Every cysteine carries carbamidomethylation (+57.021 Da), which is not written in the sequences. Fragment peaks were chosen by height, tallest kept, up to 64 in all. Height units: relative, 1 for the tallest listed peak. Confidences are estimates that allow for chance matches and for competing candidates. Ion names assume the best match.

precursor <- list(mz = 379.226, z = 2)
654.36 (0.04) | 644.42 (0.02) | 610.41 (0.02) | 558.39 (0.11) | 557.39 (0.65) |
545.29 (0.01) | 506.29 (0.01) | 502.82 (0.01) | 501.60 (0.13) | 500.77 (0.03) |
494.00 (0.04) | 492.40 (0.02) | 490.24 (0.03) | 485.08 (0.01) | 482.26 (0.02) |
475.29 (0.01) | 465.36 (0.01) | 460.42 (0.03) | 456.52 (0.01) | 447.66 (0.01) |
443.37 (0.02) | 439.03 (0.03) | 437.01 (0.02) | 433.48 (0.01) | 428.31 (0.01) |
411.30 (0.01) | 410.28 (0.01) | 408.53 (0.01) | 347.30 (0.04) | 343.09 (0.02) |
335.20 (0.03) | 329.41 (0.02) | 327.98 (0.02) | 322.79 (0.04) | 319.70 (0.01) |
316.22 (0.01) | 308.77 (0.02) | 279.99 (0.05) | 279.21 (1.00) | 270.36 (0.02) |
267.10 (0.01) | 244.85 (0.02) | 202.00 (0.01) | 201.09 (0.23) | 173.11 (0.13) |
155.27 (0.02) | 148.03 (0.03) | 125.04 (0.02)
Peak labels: 148.03 is y1; 347.30 is y3; 460.42 is y4; 557.39 is y5; 279.21 is y5++; 644.42 is y6; 322.79 is y6++; 201.09 is b2; 173.11 is a2; 558.39 is y5 13C
Proposed sequence: LSPLAKE
Posterior probability: 0.99
Mods: none; Chemical formula: C34H60N8O11; Intensity explained: 73%; Bond coverage: 5 of 6; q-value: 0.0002; Protein's organism: Schizosaccharomyces pombe; Measured neutral mass: 756.437 Da; Order taken from the database: A5-K6

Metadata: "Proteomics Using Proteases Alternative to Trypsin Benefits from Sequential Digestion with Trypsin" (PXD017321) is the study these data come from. Biological source: Schizosaccharomyces pombe OY26. Sample details: strain: oy26; material: whole cell lysate; extract: in-gel digest with GluC. Cleaved with Glu-C. Instrument = LTQ Orbitrap Elite; fragmentation = CID. Expect fragment mass errors of up to 0.5 m/z.